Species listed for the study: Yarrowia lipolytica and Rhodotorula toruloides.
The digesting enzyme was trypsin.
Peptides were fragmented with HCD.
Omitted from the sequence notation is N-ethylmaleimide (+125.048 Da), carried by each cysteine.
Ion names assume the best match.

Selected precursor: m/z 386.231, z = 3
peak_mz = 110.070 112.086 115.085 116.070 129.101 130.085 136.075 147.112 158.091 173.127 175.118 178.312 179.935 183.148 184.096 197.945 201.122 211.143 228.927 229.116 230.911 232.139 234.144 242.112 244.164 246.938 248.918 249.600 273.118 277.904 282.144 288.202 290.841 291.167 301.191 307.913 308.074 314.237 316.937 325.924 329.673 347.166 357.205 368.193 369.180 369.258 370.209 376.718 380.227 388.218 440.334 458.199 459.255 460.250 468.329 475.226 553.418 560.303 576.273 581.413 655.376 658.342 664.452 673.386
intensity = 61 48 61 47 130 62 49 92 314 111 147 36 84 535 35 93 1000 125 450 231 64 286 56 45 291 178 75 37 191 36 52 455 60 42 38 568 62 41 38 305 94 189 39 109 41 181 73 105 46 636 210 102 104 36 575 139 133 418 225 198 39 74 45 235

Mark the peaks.
468.329 -> b4, 158.091 -> y1-NH3, 232.139 -> y2, 576.273 -> y5, 440.334 -> a4, 581.413 -> b5, 347.166 -> y3, 369.258 -> b3, 175.118 -> y1, 475.226 -> y4, 553.418 -> a5, 458.199 -> y4-NH3, 112.086 -> imm(R-NH3), 380.227 -> precursor-H2O^3, 664.452 -> b6-H2O

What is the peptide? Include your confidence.
1. RVLVITQDGR | firm, 99%

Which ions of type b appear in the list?
b3, b4 and b5.